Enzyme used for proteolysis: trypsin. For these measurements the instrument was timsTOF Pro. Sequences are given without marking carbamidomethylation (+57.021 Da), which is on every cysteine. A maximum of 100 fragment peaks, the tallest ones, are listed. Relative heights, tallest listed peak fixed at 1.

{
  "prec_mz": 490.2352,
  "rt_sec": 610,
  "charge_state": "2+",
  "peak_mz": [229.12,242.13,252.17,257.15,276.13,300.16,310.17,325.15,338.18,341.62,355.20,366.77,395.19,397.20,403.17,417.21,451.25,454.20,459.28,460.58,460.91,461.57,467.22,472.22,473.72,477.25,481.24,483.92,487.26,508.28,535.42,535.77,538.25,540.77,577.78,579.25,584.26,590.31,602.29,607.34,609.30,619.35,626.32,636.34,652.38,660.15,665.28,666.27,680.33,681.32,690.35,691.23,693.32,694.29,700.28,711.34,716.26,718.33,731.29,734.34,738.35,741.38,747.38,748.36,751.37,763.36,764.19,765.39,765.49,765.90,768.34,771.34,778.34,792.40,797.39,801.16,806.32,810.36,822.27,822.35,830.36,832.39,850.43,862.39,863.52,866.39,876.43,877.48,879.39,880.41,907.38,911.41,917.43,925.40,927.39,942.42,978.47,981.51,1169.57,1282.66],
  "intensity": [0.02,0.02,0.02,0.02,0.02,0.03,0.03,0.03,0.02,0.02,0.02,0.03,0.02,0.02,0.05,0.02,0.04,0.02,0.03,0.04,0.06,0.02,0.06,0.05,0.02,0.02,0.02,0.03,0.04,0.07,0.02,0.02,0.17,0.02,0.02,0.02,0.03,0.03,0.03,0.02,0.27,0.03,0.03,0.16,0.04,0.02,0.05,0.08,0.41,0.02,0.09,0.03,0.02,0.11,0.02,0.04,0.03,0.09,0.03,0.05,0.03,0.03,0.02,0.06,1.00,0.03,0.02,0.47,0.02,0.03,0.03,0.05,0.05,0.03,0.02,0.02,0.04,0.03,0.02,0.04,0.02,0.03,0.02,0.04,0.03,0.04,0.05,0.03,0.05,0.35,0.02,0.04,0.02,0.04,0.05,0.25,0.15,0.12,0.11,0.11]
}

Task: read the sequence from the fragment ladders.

Converting the precursor at m/z 490.2352 (2+) to neutral mass gives 978.456 Da.

The y series is read from the C-terminus and starts from water plus a proton (19.018):
y2 338.18: +319.16 = tentatively R + Y, order unknown
y3 467.22: +129.04 = E
y4 538.25: +71.03 = A
y5 609.30: +71.05 = A
y6 680.33: +71.03 = A
y7 751.37: +71.04 = A
y8 880.41: +129.04 = E
Gap from the last y ion to MH+: 99.05 = V

b-ion series, N-terminus onward, starting at 1.007 (a proton):
b2 229.12: +228.11 = tentatively D + L/I, or E + V, or M + P, order unknown
b3 300.16: +71.04 = A

Sequence with mass gaps: VEAAAAE(319.16 Da).

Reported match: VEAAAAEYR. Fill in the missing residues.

YR weighs 319.164, for the gap of 319.16.
The whole peptide comes to 978.477 Da, against 978.456 measured.

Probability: 90%
Labelled peaks:
m/z 338.18: y2
m/z 467.22: y3
m/z 538.25: y4
m/z 609.30: y5
m/z 680.33: y6
m/z 751.37: y7
m/z 880.41: y8
m/z 229.12: b2
m/z 300.16: b3
m/z 734.34: y7-17
m/z 862.39: y8-18
m/z 481.24: precursor-18^2